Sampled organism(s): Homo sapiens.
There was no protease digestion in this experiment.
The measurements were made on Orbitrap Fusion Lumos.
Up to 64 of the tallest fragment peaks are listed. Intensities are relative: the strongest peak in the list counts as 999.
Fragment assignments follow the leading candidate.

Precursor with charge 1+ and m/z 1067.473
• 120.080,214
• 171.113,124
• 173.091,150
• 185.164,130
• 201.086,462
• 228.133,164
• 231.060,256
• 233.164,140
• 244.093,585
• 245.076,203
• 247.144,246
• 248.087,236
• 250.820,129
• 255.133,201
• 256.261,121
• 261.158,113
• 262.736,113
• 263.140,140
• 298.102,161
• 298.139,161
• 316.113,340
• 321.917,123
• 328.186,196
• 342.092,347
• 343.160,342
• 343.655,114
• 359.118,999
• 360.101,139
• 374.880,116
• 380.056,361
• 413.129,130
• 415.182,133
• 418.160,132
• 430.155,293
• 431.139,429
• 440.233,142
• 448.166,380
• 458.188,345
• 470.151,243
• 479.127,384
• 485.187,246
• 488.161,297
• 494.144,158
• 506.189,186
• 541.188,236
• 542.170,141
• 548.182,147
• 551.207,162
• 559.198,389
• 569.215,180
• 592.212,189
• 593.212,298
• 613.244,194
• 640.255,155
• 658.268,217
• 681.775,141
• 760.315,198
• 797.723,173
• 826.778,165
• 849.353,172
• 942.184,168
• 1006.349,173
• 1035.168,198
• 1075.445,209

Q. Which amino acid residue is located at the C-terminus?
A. M = methionine.

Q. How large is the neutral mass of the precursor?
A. Mass (neutral) 1066.466 Da, computed as (m/z − 1.00728) × 1.

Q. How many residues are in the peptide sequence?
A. 9 residues.

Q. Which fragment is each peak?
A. 263.140: y2, 201.086: b2, 316.113: b3, 431.139: b4, 559.198: b5, 658.268: b6, 413.129: b4-H2O, 541.188: b5-H2O, 542.170: b5-NH3, 640.255: b6-H2O, 173.091: a2, 342.092: EDD-H2O internal, 343.160: DQV internal, 359.118: DDQ internal, 360.101: EDD internal, 458.188: DDQV internal, 488.161: EDDQ internal, 120.080: imm. F

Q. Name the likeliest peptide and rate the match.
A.
1) AEDDQVFLM: very high, 99%

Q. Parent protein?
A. Cytoplasmic dynein 1 light intermediate chain 1 (DYNC1LI1, Q9Y6G9), residues 369 to 377.

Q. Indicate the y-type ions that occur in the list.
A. y2.

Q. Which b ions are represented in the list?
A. b2, b3, b4, b5 and b6.

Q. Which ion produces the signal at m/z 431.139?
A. The annotation at m/z 431.139 is b4, which stands for the first 4 residues (AEDD), charge 1+.